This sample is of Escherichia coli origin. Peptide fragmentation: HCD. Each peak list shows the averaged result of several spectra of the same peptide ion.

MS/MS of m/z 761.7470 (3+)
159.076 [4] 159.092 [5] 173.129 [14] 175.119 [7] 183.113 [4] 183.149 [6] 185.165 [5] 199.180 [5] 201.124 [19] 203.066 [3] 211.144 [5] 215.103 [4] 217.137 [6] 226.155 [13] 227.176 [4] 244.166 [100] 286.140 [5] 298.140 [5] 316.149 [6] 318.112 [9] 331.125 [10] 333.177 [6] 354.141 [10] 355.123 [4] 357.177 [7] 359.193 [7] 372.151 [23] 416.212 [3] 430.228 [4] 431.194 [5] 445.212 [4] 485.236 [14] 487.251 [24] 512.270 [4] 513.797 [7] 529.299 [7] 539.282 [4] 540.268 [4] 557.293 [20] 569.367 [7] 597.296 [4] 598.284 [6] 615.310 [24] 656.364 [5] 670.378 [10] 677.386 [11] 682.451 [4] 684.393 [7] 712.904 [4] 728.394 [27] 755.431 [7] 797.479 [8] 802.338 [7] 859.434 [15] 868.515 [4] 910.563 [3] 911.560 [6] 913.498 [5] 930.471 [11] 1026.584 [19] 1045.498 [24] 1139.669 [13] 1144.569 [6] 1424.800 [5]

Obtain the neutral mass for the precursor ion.
2282.219 Da, from (m/z − 1.00728) × 3.

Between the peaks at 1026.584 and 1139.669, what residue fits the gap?
The difference is 113.085, which corresponds to leucine or isoleucine (L/I), residue mass 113.084.

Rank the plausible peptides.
{"LSDQIIKLDLVDAMIQGADPK": "99%"}

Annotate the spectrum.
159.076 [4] [n/a] 159.092 [5] [n/a] 173.129 [14] [a2] 175.119 [7] [n/a] 183.113 [4] [b2-H2O] 183.149 [6] [n/a] 185.165 [5] [n/a] 199.180 [5] [internal II-CO] 201.124 [19] [b2] 203.066 [3] [internal SD] 211.144 [5] [n/a] 215.103 [4] [internal VD] 217.137 [6] [n/a] 226.155 [13] [y2-H2O] 227.176 [4] [internal II] 244.166 [100] [y2] 286.140 [5] [internal VDA] 298.140 [5] [b3-H2O] 316.149 [6] [b3] 318.112 [9] [internal DAM] 331.125 [10] [internal SDQ] 333.177 [6] [n/a] 354.141 [10] [n/a] 355.123 [4] [n/a] 357.177 [7] [internal DQI] 359.193 [7] [y3] 372.151 [23] [internal QGAD] 416.212 [3] [n/a] 430.228 [4] [y4] 431.194 [5] [internal DAMI] 445.212 [4] [n/a] 485.236 [14] [n/a] 487.251 [24] [y5] 512.270 [4] [n/a] 513.797 [7] [b9^2] 529.299 [7] [a5] 539.282 [4] [b5-H2O] 540.268 [4] [b5-NH3] 557.293 [20] [b5] 569.367 [7] [n/a] 597.296 [4] [y6-H2O] 598.284 [6] [y6-NH3] 615.310 [24] [y6] 656.364 [5] [n/a] 670.378 [10] [b6] 677.386 [11] [b12^2] 682.451 [4] [n/a] 684.393 [7] [n/a] 712.904 [4] [b13^2] 728.394 [27] [y7] 755.431 [7] [n/a] 797.479 [8] [n/a] 802.338 [7] [n/a] 859.434 [15] [y8] 868.515 [4] [n/a] 910.563 [3] [n/a] 911.560 [6] [b8] 913.498 [5] [n/a] 930.471 [11] [y9] 1026.584 [19] [b9] 1045.498 [24] [y10] 1139.669 [13] [b10] 1144.569 [6] [y11] 1424.800 [5] [b13]

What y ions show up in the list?
y2, y3, y4, y5, y6, y7, y8, y9, y10 and y11.